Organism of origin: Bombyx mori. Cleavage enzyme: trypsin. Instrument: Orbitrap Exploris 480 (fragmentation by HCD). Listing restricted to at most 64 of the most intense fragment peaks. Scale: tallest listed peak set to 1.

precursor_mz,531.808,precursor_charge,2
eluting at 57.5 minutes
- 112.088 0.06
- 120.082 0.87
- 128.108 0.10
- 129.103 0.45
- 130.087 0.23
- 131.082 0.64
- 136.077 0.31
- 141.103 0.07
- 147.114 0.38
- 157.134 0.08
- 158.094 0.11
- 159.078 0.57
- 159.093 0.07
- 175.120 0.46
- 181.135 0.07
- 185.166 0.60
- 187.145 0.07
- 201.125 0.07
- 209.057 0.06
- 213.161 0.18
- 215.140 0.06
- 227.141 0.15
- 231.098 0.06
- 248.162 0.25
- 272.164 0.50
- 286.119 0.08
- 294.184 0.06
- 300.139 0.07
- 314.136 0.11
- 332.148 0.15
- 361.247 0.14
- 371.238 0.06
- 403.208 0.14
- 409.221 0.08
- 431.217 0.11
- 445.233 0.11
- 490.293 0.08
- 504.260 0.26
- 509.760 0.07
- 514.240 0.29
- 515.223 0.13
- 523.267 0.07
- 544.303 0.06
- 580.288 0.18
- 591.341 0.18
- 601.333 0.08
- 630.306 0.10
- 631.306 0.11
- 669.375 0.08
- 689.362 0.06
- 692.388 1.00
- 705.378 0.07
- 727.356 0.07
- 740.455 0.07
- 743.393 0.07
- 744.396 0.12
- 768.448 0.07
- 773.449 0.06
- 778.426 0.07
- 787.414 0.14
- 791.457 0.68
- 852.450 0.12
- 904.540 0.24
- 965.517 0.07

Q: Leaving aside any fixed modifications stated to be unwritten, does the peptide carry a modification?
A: No, there is none to report.

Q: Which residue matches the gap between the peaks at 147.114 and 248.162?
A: With a residue mass of 101.048, threonine (T) matches the gap of 101.048.

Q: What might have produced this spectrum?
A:
1) SALVTTEITK - firm

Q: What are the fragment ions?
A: {"y1": 147.114, "y2": 248.162, "y3": 361.247, "y4": 490.293, "y5": 591.341, "y6": 692.388, "y7": 791.457, "y8": 904.540, "b2": 159.078, "b3": 272.164, "y1-H2O": 129.103, "y1-NH3": 130.087, "y7-H2O": 773.449, "a2": 131.082, "int. LV-CO": 185.166, "int. IT-CO": 187.145, "int. VT": 201.125, "int. LV": 213.161, "int. IT": 215.140, "int. TE": 231.098, "int. TTE-H2O": 314.136, "int. TTE": 332.148, "int. VTTE": 431.217, "int. TTEI": 445.233}

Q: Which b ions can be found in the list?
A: b2 and b3.

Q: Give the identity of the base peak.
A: The peak at m/z 692.388 comes from y6, that is, the last 6 residues (TTEITK), charge 1+.